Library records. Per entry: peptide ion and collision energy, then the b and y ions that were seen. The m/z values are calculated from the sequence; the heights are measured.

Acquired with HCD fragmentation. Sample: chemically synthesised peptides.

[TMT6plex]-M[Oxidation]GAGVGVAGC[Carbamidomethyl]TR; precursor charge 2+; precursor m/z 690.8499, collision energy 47
175.119[100] y1+;
276.167[31] y2+;
377.206[7] b1+;
436.197[7] y3+;
493.219[19] y4+;
505.264[4] b3+;
562.286[9] b4+;
564.256[22] y5+;
663.324[10] y6+;
718.376[19] b6+;
720.346[29] y7+;
819.414[9] y8+;
876.436[21] y9+;
947.473[20] y10+;
1004.494[56] y11+

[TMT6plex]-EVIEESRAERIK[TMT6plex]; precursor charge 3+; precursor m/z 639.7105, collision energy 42
323.234[14] y3++;
359.213[100] b1+;
376.276[79] y1+;
387.755[5] y4++;
423.274[8] y5++;
458.281[79] b2+;
489.360[45] y2+;
501.324[5] y6++;
544.841[96] y7++;
571.365[45] b3+;
609.362[33] y8++;
636.835[13] b9++;
645.461[21] y3+;
673.883[7] y9++;
700.408[71] b4+;
714.886[13] b10++;
730.425[10] y10++;
774.503[5] y4+;
779.959[27] y11++;
829.450[46] b5+;
845.541[18] y5+;
916.482[10] b6+

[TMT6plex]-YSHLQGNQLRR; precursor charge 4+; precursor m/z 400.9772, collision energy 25
175.119[12] y1+;
309.166[50] b3++;
328.861[8] y8+++;
331.220[1] y2+;
343.706[3] y5++;
365.708[8] b4++;
372.217[33] y6++;
374.548[5] y9+++;
393.234[8] b1+;
403.558[6] y10+++;
429.737[7] b5++;
436.246[100] y7++;
458.248[5] b6++;
476.263[7] b10+++;
480.266[27] b2+;
492.789[83] y8++;
515.269[4] b7++;
561.318[2] y9++;
579.299[2] b8++;
604.834[3] y10++;
617.324[30] b3+;
730.409[2] b4+